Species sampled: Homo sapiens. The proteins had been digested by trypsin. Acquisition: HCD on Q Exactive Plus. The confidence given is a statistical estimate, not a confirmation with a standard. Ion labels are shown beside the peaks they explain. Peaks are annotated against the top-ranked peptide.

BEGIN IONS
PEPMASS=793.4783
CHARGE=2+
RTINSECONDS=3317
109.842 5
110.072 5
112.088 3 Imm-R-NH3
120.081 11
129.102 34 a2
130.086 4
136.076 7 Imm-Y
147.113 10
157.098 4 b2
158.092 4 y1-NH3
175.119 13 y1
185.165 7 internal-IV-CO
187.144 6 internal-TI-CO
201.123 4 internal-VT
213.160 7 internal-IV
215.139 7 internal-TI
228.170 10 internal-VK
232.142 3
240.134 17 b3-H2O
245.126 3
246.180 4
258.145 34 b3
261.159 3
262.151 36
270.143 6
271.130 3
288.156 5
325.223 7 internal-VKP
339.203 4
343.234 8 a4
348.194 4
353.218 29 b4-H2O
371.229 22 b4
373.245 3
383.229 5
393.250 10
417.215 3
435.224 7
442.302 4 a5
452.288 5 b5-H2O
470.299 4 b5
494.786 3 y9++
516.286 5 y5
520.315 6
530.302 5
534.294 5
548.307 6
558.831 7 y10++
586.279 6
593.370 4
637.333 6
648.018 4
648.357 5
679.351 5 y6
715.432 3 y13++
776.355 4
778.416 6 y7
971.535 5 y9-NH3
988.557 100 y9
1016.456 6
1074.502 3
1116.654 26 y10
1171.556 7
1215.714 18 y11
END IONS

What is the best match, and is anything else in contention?
GVTIVKPIVYGNVAR (confident)

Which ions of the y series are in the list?
y1, y5, y6, y7, y9, y10, y11 and y13.

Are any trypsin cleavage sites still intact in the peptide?
No site was missed.